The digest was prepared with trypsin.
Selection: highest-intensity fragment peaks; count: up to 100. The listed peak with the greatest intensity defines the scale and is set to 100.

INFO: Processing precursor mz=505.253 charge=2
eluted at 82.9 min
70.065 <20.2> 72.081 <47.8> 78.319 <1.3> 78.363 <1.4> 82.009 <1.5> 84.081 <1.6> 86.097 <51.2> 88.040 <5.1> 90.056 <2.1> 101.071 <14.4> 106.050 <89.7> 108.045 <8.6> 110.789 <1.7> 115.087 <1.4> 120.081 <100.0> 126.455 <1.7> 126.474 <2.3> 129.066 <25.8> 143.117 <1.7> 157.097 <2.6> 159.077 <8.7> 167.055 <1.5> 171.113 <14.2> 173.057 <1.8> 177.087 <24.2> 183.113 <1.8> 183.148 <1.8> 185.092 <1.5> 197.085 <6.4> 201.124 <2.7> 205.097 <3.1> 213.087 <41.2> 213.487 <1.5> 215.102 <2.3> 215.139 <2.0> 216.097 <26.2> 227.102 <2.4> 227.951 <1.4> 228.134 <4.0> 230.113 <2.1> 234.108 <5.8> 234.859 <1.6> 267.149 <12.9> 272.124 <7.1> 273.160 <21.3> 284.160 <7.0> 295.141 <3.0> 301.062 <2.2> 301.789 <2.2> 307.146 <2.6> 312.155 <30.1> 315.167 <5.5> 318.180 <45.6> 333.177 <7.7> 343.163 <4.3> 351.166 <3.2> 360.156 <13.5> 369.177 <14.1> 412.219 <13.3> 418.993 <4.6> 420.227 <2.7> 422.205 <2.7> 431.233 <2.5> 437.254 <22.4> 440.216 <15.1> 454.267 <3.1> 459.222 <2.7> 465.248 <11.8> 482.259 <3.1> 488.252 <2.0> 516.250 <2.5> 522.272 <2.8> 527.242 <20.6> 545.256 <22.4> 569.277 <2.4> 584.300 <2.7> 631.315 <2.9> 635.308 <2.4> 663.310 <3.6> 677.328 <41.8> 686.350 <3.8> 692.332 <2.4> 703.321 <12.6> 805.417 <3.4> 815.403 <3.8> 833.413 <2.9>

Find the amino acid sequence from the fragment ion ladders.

In neutral form, the 2+ precursor at m/z 505.253 has a mass of 1008.491 Da.

y ions: C-terminus first, starting mass water plus a proton (19.018):
y1 106.050: +87.032 = S
y2 177.087: +71.037 = A
y3 234.108: +57.021 = G
y4 333.177: +99.069 = V
y6 545.256: +212.079 = a mass that would fit D + P
Going from the last y ion to the whole peptide (MH+): 464.24 = a gap (residues unknown)

b series, read from the N-terminus, starting from a proton (1.007):
b2 171.113: +170.106 = a mass that would fit A + V, or G + L/I
b3 318.180: +147.067 = F
b4 465.248: +147.068 = F
b6 677.328: +212.080 = a mass that would fit D + P
b? 833.413: +156.085 = a mass that would fit R, or G + V
MH+ minus water minus the last b ion: 158.08 = a mass that would fit A + S, or G + T

Sequence with mass gaps: [170.106]FF[212.080]VGAS.

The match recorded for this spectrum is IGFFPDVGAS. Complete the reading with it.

Gap 170.106 -> IG (170.106)
Gap 212.080 -> PD (212.080)
Calculated mass 1008.492 Da; observed 1008.491 Da.

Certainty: 0.99
Peak labels: 120.081 immonium F, 106.050 y1, 86.097 immonium L/I, 72.081 immonium V, 318.180 b3, 677.328 b6, 213.087 internal-PD, 312.155 internal-PDV, 216.097 y3-H2O, 129.066 internal-GA, 177.087 y2, 437.254 a4, 545.256 y6, 527.242 y6-H2O, 70.065 immonium P, 440.216 internal-PDVGA, 101.071 internal-GA-CO, 171.113 b2, 369.177 internal-PDVG, 360.156 internal-FPD, 267.149 internal-FF-CO, 465.248 b4, 159.077 y2-H2O, 333.177 y4, 272.124 internal-DVG, 234.108 y3, 315.167 y4-H2O, 88.040 y1-H2O, 343.163 internal-DVGA, 228.134 internal-VGA, 815.403 b8-H2O, 805.417 a8, 205.097 internal-GF, 295.141 internal-FF, 833.413 b8, 459.222 internal-FPDV, 157.097 internal-VG, 215.102 internal-DV, 143.117 a2, 185.092 internal-PD-CO